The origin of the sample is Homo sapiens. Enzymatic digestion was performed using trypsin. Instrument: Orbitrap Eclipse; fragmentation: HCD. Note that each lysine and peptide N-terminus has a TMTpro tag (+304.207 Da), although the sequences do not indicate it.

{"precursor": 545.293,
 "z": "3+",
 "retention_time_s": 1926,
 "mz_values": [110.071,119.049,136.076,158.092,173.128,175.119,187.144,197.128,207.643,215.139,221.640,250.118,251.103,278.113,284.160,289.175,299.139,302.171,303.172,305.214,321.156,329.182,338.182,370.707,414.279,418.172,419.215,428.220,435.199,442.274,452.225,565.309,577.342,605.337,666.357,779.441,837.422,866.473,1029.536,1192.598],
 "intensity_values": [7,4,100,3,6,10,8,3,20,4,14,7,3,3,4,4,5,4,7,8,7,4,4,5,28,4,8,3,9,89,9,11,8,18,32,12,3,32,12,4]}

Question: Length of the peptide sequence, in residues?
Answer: Its length is 10 residues.

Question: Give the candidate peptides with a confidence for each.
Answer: HYYSITINYR [almost certain, 99%]

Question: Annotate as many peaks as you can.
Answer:
  136.076 Y immonium
  442.274 b1
  866.473 y7
  666.357 y5
  414.279 a1
  605.337 b2
  221.640 b1^2+
  779.441 y6
  1029.536 y8
  565.309 y4
  175.119 y1
  435.199 y3-17
  452.225 y3
  305.214 tag ion
  187.144 internal-IT-28
  419.215 b4-18^2+
  577.342 a2
  303.172 b2^2+
  321.156 y2-17
  110.071 H immonium
  250.118 internal-NY-28
  338.182 y2
  302.171 internal-SIT
  329.182 internal-TIN
  215.139 internal-IT
  284.160 internal-SIT-18
  1192.598 y9
  158.092 y1-17
  428.220 b4^2+
  278.113 internal-NY
  251.103 internal-YS
  197.128 internal-IT-18
  837.422 b4-18

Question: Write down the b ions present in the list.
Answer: b1, b2 and b4.